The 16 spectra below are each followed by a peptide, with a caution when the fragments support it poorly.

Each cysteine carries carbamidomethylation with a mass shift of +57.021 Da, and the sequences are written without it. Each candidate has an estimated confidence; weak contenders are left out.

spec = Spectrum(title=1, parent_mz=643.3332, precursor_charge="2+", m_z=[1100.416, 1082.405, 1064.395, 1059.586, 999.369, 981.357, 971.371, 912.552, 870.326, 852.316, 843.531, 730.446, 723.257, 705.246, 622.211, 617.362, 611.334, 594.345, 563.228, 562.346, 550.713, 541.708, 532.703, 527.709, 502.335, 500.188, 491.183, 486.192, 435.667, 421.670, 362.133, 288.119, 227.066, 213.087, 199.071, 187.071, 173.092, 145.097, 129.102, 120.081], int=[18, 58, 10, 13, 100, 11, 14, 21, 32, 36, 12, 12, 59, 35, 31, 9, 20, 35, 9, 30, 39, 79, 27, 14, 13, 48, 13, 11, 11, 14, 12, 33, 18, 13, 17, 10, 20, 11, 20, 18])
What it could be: no confident match

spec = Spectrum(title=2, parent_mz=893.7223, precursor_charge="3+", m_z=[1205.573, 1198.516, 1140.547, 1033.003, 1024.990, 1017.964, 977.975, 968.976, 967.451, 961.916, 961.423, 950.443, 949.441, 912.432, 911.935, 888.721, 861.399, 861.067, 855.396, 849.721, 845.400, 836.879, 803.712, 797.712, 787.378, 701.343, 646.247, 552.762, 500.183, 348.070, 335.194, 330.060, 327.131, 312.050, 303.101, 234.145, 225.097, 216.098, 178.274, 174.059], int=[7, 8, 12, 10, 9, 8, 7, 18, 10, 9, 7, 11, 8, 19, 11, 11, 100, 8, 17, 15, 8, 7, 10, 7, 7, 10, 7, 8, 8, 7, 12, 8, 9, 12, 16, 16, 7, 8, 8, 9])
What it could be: no peptide assigned

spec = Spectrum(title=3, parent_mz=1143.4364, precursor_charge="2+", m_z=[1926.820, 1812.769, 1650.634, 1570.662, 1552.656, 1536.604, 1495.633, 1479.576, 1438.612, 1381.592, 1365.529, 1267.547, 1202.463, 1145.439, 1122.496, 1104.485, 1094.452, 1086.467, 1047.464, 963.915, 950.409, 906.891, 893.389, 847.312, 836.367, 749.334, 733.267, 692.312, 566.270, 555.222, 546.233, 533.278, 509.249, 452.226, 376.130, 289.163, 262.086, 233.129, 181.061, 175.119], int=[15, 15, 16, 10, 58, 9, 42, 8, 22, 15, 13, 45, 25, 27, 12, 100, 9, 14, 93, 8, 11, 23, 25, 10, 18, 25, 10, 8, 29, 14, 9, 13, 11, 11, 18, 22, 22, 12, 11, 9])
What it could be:
#1 NM[+15.9949]GGPYGGGNYGPGGSGGS[+79.9663]GGYGGR (confidence 0.99)
Error: -0.5 ppm
Order not shown by the fragments: N1-M2, P5-Y6, P13-S16
Assigned peaks: 175.119 is y1 | 289.163 is y3 | 452.226 is y4 | 509.249 is y5 | 566.270 is y6 | 733.267 is y7 | 847.312 is y9 | 1145.439 is y13 | 1202.463 is y14 | 1365.529 is y15 | 1479.576 is y16 | 1536.604 is y17 | 1650.634 is y19 | 262.086 is b2 | 376.130 is b4 | 692.312 is y8-98 | 749.334 is y9-98 | 836.367 is y10-98 | 893.389 is y11-98 | 950.409 is y12-98 | 1047.464 is y13-98 | 1104.485 is y14-98 | 1267.547 is y15-98 | 1381.592 is y16-98 | 1438.612 is y17-98 | 1495.633 is y18-98 | 1552.656 is y19-98 | 1812.769 is y21-98 | 906.891 is y21-98^2 | 1926.820 is y23-98 | 963.915 is y23-98^2 | 1094.452 is precursor-98^2 | 546.233 is internal-PYGGGN

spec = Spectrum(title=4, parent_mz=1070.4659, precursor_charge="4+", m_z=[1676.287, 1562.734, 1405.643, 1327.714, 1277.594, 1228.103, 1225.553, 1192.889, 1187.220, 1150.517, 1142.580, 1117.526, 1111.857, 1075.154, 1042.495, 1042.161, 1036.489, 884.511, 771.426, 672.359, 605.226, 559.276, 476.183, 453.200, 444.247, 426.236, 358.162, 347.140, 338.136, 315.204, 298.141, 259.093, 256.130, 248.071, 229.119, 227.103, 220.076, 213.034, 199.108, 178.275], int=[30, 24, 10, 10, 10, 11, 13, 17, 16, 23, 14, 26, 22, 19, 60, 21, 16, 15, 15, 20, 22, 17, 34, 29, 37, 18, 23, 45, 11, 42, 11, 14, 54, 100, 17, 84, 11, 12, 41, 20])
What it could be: unidentified

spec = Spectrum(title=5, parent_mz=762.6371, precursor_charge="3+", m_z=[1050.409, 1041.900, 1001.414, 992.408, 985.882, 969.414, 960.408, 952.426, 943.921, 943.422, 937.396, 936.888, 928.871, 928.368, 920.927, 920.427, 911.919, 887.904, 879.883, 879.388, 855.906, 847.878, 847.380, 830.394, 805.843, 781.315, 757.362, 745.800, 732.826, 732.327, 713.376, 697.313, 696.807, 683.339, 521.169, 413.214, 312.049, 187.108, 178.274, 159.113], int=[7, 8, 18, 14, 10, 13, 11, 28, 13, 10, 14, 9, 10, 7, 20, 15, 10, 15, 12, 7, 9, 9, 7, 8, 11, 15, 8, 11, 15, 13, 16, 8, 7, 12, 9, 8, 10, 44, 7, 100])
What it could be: no reliable match

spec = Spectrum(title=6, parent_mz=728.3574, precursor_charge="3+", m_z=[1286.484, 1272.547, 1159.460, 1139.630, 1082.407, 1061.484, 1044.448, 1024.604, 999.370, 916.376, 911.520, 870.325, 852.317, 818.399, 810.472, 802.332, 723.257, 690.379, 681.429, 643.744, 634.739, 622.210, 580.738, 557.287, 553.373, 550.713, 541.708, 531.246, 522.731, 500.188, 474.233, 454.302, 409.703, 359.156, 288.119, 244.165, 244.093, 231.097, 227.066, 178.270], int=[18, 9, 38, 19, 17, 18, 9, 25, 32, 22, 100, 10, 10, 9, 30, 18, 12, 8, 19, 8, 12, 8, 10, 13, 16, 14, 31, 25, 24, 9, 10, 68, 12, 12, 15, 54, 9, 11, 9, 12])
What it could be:
#1 ARLS[+79.9663]M[+15.9949]FNQDITEQVPLPK (confidence 0.99)
Error: +0.5 ppm
Order not shown by the fragments: A1-F6, P15-L16, P17-K18
Assigned peaks: 244.165 is y2 | 454.302 is y4 | 553.373 is y5 | 681.429 is y6 | 810.472 is y7 | 911.520 is y8 | 1024.604 is y9 | 1139.630 is y10 | 802.332 is b6 | 916.376 is b7 | 1159.460 is b9 | 1272.547 is b10 | 557.287 is b5-98 | 818.399 is b7-98 | 409.703 is b7-98^2 | 1061.484 is b9-98 | 531.246 is b9-98^2 | 231.097 is internal-TE | 244.093 is internal-QD | 359.156 is internal-TEQ

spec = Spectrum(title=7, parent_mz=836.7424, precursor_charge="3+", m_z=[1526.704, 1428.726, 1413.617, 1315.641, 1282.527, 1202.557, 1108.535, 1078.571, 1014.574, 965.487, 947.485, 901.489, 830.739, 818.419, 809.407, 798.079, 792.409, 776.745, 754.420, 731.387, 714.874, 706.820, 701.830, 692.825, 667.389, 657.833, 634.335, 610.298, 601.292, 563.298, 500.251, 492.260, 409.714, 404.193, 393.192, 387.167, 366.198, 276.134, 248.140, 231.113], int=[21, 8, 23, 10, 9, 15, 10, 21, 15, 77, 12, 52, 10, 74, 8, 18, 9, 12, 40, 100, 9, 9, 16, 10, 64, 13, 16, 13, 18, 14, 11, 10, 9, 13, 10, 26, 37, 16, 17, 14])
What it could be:
#1 QFQLFQRDS[+79.9663]SLLFSPAAVAM[+15.9949]R (confidence 0.55)
#2 QFQLFQRDSS[+79.9663]LLFSPAAVAM[+15.9949]R (confidence 0.40)
The doubt is over which residue is modified.
Assigned peaks for the first candidate: 393.192 is y3 | 492.260 is y4 | 563.298 is y5 | 634.335 is y6 | 731.387 is y7 | 366.198 is y7^2 | 818.419 is y8 | 409.714 is y8^2 | 965.487 is y9 | 1078.571 is y10 | 276.134 is b2 | 404.193 is b3 | 792.409 is b6 | 667.389 is y7-64 | 754.420 is y8-64 | 901.489 is y9-64 | 947.485 is y9-18 | 1014.574 is y10-64 | 1108.535 is y19-17^2 | 387.167 is b3-17 | 500.251 is b4-17 | 610.298 is b10-98^2 | 1413.617 is b11-17 | 706.820 is b11-18^2 | 1526.704 is b12-17 | 248.140 is a2 | 830.739 is precursor-18^3

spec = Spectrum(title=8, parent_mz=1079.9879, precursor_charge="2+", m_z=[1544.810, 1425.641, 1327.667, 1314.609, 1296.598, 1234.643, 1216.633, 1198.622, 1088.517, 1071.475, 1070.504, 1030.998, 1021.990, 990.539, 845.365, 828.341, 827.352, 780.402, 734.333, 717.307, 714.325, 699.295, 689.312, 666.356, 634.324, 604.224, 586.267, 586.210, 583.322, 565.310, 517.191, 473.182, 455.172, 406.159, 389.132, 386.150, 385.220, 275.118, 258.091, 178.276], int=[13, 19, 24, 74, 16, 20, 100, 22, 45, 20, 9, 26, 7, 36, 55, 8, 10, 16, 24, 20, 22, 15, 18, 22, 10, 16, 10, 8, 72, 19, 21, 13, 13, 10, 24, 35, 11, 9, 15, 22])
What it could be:
#1 MPCQSLQPEPINT[+79.9663]PTHTK (confidence 0.95)
Error: +1.1 ppm
Order not shown by the fragments: M1-C3, P8-E9, P10-T13, P14-T15, H16-K18
Assigned peaks: 385.220 is y3 | 583.322 is y5 | 1088.517 is y9 | 1314.609 is y11 | 389.132 is b3 | 517.191 is b4 | 604.224 is b5 | 717.307 is b6 | 845.365 is b7 | 565.310 is y5-18 | 666.356 is y6-98 | 780.402 is y7-98 | 990.539 is y9-98 | 1070.504 is y9-18 | 1216.633 is y11-98 | 1296.598 is y11-18 | 1425.641 is y12-17 | 1544.810 is y14-98 | 586.210 is b5-18 | 699.295 is b6-18 | 827.352 is b7-18 | 828.341 is b7-17 | 689.312 is a6 | 1030.998 is precursor-98^2 | 258.091 is internal-PC | 386.150 is internal-PCQ | 473.182 is internal-PCQS | 586.267 is internal-PCQSL | 714.325 is internal-PCQSLQ

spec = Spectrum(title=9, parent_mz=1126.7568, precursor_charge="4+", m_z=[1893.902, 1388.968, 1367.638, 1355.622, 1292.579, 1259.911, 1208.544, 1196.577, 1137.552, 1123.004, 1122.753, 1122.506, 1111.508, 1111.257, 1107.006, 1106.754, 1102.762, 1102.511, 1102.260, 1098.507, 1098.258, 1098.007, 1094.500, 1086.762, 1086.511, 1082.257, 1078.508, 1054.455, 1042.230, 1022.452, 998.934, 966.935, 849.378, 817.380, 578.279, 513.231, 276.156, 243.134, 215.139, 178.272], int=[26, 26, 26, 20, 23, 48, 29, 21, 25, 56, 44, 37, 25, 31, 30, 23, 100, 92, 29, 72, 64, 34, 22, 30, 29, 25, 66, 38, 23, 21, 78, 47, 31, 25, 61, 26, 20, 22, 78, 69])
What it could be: unknown

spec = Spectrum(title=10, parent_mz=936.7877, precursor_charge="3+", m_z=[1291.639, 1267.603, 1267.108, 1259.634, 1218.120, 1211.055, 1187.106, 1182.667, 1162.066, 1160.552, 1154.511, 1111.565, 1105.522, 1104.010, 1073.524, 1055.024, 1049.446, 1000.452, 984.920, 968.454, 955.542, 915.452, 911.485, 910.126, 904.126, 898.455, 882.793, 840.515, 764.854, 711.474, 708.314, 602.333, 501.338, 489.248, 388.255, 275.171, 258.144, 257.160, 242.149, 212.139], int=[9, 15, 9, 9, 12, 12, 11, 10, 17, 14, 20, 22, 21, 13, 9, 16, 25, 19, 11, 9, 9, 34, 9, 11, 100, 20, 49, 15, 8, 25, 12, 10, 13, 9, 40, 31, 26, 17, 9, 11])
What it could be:
#1 KM[+15.9949]NVLGDDDREGS[+79.9663]INLDEPLIIQK (confidence 0.99)
Error: +0.0 ppm
Order not shown by the fragments: K1-M2, N3-V4, G6-I14, N15-L16, P19-L20, Q23-K24
Assigned peaks: 275.171 is y2 | 388.255 is y3 | 501.338 is y4 | 711.474 is y6 | 840.515 is y7 | 955.542 is y8 | 1182.667 is y10 | 1104.010 is y19^2 | 1267.108 is y22^2 | 489.248 is b4 | 602.333 is b5 | 984.920 is b17^2 | 1049.446 is b18^2 | 1154.511 is b20^2 | 1211.055 is b21^2 | 1267.603 is b22^2 | 257.160 is y2-18 | 258.144 is y2-17 | 911.485 is y16-98^2 | 1055.024 is y19-98^2 | 1111.565 is y20-98^2 | 1218.120 is y22-98^2 | 1291.639 is y23-98^2 | 212.139 is b2-64 | 708.314 is b13-98^2 | 764.854 is b14-98^2 | 1000.452 is b18-98^2 | 1105.522 is b20-98^2 | 1162.066 is b21-98^2 | 904.126 is precursor-98^3 | 915.452 is precursor-64^3 | 242.149 is internal-IQ

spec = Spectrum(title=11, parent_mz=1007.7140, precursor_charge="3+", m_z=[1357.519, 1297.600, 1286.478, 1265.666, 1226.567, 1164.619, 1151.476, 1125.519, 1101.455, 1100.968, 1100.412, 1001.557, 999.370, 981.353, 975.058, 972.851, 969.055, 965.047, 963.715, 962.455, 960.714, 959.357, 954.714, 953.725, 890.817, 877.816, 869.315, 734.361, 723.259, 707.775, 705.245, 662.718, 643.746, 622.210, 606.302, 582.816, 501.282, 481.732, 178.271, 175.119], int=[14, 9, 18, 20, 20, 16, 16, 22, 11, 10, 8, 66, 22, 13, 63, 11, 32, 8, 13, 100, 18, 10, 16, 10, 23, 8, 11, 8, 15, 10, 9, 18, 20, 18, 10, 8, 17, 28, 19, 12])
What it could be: no confident match

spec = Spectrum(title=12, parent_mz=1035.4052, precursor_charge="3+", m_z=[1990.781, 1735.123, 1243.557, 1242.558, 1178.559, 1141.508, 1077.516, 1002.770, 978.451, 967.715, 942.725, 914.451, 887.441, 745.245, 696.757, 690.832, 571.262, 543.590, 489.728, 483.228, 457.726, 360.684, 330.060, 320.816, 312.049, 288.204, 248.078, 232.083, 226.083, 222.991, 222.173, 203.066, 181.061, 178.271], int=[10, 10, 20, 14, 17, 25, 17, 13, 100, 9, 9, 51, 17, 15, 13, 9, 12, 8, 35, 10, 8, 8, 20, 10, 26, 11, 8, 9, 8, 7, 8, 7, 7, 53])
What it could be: no confident match

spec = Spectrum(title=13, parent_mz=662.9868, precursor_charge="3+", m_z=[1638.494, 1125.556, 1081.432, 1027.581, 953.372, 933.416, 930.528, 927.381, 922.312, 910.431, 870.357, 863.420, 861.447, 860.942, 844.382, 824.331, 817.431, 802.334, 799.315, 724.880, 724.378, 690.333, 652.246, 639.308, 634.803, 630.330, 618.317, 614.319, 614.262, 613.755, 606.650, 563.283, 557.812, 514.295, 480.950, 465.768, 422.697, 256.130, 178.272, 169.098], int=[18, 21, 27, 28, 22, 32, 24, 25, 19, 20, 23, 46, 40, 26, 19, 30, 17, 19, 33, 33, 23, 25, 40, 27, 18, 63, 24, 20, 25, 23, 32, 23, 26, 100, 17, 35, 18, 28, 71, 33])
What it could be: no confident match

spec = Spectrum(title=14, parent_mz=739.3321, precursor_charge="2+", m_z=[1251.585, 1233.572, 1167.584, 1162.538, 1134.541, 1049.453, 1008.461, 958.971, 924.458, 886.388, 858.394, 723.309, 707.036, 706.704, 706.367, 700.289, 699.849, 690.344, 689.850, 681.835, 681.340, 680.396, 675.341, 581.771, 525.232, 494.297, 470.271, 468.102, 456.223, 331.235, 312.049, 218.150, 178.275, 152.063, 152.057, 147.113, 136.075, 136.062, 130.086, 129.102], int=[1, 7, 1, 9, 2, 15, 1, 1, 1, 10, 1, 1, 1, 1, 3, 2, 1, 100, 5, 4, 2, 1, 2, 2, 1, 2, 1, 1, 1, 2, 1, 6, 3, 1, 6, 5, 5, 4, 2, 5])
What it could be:
#1 [+42.0106]-S[+79.9663]TSREDSVYLAK (confidence 0.70)
#2 [+42.0106]-ST[+79.9663]SREDSVYLAK (confidence 0.15)
#3 [+42.0106]-STS[+79.9663]REDSVYLAK (confidence 0.10)
The doubt is over which residue is modified.
Assigned peaks for the first candidate: 147.113 is y1 | 218.150 is y2 | 331.235 is y3 | 494.297 is y4 | 680.396 is y6 | 924.458 is y8 | 129.102 is y1-18 | 130.086 is y1-17 | 456.223 is b4-98 | 700.289 is b6-98 | 886.388 is b8-98 | 1049.453 is b9-98 | 525.232 is b9-98^2 | 1162.538 is b10-98 | 581.771 is b10-98^2 | 1233.572 is b11-98 | 690.344 is precursor-98^2 | 136.075 is imm Y

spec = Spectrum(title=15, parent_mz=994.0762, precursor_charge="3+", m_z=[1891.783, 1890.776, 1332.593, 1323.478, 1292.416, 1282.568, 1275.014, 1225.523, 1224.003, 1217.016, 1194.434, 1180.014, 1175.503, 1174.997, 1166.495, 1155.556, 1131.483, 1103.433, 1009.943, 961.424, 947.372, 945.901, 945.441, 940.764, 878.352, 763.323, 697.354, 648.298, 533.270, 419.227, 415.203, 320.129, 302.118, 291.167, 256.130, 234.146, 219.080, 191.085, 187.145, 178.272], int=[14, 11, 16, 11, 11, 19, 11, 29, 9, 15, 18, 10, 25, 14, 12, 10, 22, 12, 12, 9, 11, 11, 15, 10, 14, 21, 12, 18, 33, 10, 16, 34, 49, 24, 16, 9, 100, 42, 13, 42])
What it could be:
#1 M[+15.9949]ATLTSGGEKPNKDLESCS[+79.9663]DDDNQGSK (confidence 0.85)
#2 M[+15.9949]ATLTSGGEKPNKDLES[+79.9663]CSDDDNQGSK (confidence 0.15)
The doubt is over which residue is modified.
Error: -1.4 ppm
Order not shown by the fragments: M1-A2, L4-T5, S6-E16, S17-S19, S26-K27
Assigned peaks for the first candidate: 234.146 is y2 | 291.167 is y3 | 419.227 is y4 | 533.270 is y5 | 648.298 is y6 | 763.323 is y7 | 878.352 is y8 | 1292.416 is y11 | 1224.003 is y22^2 | 219.080 is b2 | 320.129 is b3 | 947.372 is y9-98 | 1194.434 is y11-98 | 1323.478 is y12-98 | 1890.776 is y17-98 | 945.901 is y17-98^2 | 1009.943 is y18-98^2 | 1131.483 is y21-98^2 | 1174.997 is y22-98^2 | 1225.523 is y23-98^2 | 1332.593 is y25-98^2 | 256.130 is b3-64 | 302.118 is b3-18 | 415.203 is b4-18 | 1175.503 is b22-98^2 | 191.085 is a2 | 961.424 is precursor-98^3 | 697.354 is internal-PNKDLE | 1891.783 is y17-98+i

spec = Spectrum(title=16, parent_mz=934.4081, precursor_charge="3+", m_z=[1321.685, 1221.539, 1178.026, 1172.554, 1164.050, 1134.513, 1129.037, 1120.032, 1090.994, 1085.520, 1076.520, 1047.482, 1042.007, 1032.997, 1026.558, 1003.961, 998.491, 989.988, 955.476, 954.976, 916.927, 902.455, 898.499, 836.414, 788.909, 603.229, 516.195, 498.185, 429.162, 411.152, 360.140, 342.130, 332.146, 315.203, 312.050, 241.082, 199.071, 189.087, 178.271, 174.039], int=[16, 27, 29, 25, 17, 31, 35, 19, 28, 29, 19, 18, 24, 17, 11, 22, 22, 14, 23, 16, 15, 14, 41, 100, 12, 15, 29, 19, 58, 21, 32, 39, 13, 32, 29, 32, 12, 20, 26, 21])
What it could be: no reliable match

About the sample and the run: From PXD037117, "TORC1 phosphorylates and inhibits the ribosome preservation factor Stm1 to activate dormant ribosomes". The study's record names Saccharomyces cerevisiae and Homo sapiens. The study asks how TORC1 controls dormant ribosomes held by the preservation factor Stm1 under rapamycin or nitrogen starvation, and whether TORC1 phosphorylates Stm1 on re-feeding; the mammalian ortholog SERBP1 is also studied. Acquisition instrument: Orbitrap Fusion Lumos.